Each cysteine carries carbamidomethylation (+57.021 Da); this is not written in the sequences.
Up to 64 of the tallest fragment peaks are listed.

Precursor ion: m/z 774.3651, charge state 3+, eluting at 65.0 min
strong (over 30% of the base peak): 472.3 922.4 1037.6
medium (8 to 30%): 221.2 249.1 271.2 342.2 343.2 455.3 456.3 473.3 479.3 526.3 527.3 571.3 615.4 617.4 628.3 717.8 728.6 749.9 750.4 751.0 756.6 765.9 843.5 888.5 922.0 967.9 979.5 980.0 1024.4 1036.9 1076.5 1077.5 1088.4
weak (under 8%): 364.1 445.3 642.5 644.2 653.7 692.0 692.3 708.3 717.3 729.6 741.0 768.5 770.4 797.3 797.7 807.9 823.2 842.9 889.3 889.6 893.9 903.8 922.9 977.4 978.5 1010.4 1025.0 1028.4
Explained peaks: 445.3 [y4], 615.4 [y6 +VA], 728.6 [y7 +I], 888.5 [y8 +C], 749.9 [y13^2+], 842.9 [y15^2+ +AD], 922.4 [y17^2+ +GT], 1036.9 [y19^2+ +DD], 249.1 [b2 +TF], 364.1 [b3 +D], 479.3 [b4 +D], 708.3 [b7 +GTA], 823.2 [b8 +D], 1076.5 [b10 +RP], 717.3 [b13^2+ +YGH], 797.3 [b14^2+ +C], 1024.4 [b19^2+], 1088.4 [b20^2+ +Q], 221.2 [a2], 979.5 [b9 or y18^2+], 768.5 [prec-H2O^3+], 729.6 [y7 isotope]
Leading candidate: TFDDGTADRPYGHCIVAGIQK
P(correct): 99%
Runners-up: none found
Chemical formula: C100H153N29O33S | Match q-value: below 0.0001 | Protein match: 60S ribosomal protein L27 (AB1Y20_004269, A0AB34J9C9) | Precursor neutral mass: 2320.073 Da

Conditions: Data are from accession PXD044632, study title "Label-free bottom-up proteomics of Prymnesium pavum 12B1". Sample origin: Prymnesium parvum. Sample details: strain: 12B1; material: lyophilized cell pellet; extract: tryptic peptides (urea/SDS lysate). The protease here was trypsin. The mass spectrometer used was Orbitrap Fusion, with CID as the fragmentation method. Fragment masses are of low resolution, good to about 0.5 m/z.